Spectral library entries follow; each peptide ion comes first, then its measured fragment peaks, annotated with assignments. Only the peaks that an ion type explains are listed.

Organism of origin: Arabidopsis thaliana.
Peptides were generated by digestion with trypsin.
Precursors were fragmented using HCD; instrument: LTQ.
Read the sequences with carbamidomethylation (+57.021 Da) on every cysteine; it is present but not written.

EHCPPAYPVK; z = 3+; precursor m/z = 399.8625
	102.055	12 (a1)
	110.071	50 (imm(H))
	129.102	27 (y1-H2O)
	130.086	11 (y1-NH3)
	136.076	100 (imm(Y))
	147.113	21 (y1)
	246.180	7 (y2)
	343.235	16 (y3)
	409.126	6 (b3-H2O)
	427.138	12 (b3)
	506.297	7 (y4)
	524.189	6 (b4)
Match confidence: 99%

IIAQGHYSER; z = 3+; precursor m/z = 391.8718
	101.071	11 (imm(Q))
	110.071	36 (imm(H))
	112.087	11 (imm(R-NH3))
	136.075	35 (imm(Y))
	158.092	16 (y1-NH3)
	175.119	100 (y1)
	199.180	46 (a2)
	346.161	13 (y5²⁺)
	374.673	12 (y6²⁺)
	430.185	15 (y7-NH3²⁺)
	474.219	22 (y8²⁺)
	554.257	21 (y4)
	748.337	25 (y6)
Match confidence: 99%

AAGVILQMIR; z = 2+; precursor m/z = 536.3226
	101.071	18 (imm(Q))
	104.053	14 (imm(M))
	115.087	39 (a2)
	143.081	33 (b2)
	175.118	45 (y1)
	200.103	56 (b3)
	228.134	49 (internal AGV)
	271.176	60 (y2-NH3)
	299.171	34 (b4)
	419.243	13 (y3)
	547.301	40 (y4)
	660.384	76 (y5)
	773.469	100 (y6)
	929.558	32 (y8)
Match confidence: 99%

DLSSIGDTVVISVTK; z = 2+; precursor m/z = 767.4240
	129.102	17 (y1-H2O)
	130.086	9 (y1-NH3)
	147.113	24 (y1)
	201.123	100 (a2)
	229.118	83 (b2)
	248.161	15 (y2)
	298.139	23 (b3-H2O)
	316.149	18 (b3)
	385.171	52 (b4-H2O)
	403.181	11 (b4)
	434.260	39 (y4)
	498.257	12 (b5-H2O)
	547.345	18 (y5)
	646.413	16 (y6)
	846.533	9 (y8)
	961.560	12 (y9)
	1018.577	77 (y10)
	1131.662	12 (y11)
	1218.690	12 (y12)
	1305.722	11 (y13)
Match confidence: 99%

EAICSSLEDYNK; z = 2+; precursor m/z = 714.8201
	129.102	31 (y1-H2O)
	130.086	11 (y1-NH3)
	133.043	55 (imm(C(cam)))
	136.075	22 (imm(Y))
	147.113	27 (y1)
	173.092	35 (a2)
	173.128	27 (internal SL-CO)
	183.076	23 (b2-H2O)
	201.087	100 (b2)
	201.122	36 (internal SL)
	248.069	9 (internal CS)
	261.155	26 (y2)
	274.122	16 (internal IC)
	296.160	18 (b3-H2O)
	314.170	17 (b3)
	424.219	25 (y3)
	539.244	26 (y4)
	549.237	8 (y9-H2O²⁺)
	558.240	13 (y9²⁺)
	668.286	24 (y5)
	781.372	15 (y6)
	868.403	33 (y7)
	955.436	58 (y8)
	1098.443	8 (y9-NH3)
	1115.467	56 (y9)
	1228.546	8 (y10)
Match confidence: 99%